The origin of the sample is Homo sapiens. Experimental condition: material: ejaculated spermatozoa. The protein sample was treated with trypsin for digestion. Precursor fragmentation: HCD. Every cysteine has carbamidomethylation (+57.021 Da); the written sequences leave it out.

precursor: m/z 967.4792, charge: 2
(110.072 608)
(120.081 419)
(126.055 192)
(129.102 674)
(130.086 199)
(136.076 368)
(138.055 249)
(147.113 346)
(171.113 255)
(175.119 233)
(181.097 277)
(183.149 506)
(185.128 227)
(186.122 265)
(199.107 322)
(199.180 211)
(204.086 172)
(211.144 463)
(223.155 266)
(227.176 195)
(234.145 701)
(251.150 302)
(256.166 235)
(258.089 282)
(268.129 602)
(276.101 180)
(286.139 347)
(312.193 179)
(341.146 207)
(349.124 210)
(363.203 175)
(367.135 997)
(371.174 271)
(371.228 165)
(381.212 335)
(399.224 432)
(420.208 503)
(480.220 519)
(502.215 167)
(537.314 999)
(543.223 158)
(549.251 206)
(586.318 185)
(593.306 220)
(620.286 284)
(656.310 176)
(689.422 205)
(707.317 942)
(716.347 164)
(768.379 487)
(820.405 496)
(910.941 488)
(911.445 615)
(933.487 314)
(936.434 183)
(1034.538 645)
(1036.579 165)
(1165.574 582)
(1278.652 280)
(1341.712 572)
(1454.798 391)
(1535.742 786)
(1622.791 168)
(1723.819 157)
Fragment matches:
147.113  y1+ +K
234.145  y2+ +S
420.208  y4+ +GE
549.251  y5+ +E
620.286  y6+ +A
707.317  y7+ +S
820.405  y8+ +I
933.487  y9+ +L
1034.538  y10+ +T
1165.574  y11+ +M
1278.652  y12+ +L
1535.742  y14+ +PC
768.379  y14++
1622.791  y15+ +S
1723.819  y16+ +T
910.941  y17++ +P
211.144  b2+ +IP
312.193  b3+ +T
399.224  b4+ +S
656.310  b6+ +PC
129.102  y1-H2O+
130.086  y1-NH3+
381.212  b4-H2O+
183.149  a2+
371.228  a4+
171.113  int PT-CO
181.097  int PT-H2O
199.107  int PT
199.180  int LI-CO
227.176  int LI
258.089  int PC
268.129  int PTS-H2O
286.139  int PTS
371.174  int PCL
502.215  int PCLM
543.223  int PTSPC
716.347  int PCLMTL
911.445  y17++ M+1
Possible peptides:
1. IPTSPCLMTLISAEGESK (strong, 90%)
Modified residues: only the fixed ones; Calculated mass: 1932.9537 Da; Error: -5.1 ppm; Intensity explained: 62%; Measured neutral mass: 1932.944 Da; Order not shown by the fragments: P5-C6, G15-E16